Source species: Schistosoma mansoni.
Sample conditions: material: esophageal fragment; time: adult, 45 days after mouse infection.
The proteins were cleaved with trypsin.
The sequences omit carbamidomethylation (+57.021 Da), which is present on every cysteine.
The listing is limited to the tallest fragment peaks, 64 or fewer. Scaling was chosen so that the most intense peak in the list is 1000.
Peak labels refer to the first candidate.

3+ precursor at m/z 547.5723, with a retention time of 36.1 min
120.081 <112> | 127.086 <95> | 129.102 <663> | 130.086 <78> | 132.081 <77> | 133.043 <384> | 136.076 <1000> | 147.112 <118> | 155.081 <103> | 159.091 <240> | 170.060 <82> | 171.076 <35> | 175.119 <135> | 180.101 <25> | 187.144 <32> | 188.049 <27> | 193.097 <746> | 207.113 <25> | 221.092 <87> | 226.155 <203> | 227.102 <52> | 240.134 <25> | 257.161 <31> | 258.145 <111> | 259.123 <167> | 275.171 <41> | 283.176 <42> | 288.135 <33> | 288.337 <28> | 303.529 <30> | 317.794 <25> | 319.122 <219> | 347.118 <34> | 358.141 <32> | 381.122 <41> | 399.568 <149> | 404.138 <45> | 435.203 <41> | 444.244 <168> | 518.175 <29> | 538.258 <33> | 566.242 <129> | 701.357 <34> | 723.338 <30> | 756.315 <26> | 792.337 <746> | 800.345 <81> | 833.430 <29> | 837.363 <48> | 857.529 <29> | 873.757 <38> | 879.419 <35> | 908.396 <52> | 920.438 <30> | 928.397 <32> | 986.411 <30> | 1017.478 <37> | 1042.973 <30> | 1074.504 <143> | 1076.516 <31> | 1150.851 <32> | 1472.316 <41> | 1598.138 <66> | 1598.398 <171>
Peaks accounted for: [(147.112, "y1"), (275.171, "y2"), (435.203, "y3"), (566.242, "y4"), (792.337, "y6"), (920.438, "y7"), (1017.478, "y8"), (1074.504, "y9"), (221.092, "b2"), (381.122, "b3"), (129.102, "y1-H2O"), (130.086, "y1-NH3"), (257.161, "y2-H2O"), (258.145, "y2-NH3"), (193.097, "a2"), (127.086, "int. GP-CO"), (155.081, "int. GP"), (226.155, "int. PK"), (227.102, "int. PE"), (283.176, "int. GPK"), (319.122, "int. CW-CO"), (347.118, "int. CW"), (358.141, "int. PEM"), (404.138, "int. CWG"), (518.175, "int. PEMC"), (133.043, "C(cam) immonium"), (136.076, "Y immonium"), (159.091, "W immonium")]
Assignment: GYCWGPKPEMCQK (prob. 0.99)
Mods: only the fixed ones | Observed mass: 1639.695 Da | Residues whose order the peaks leave open: G1-Y2, P8-E9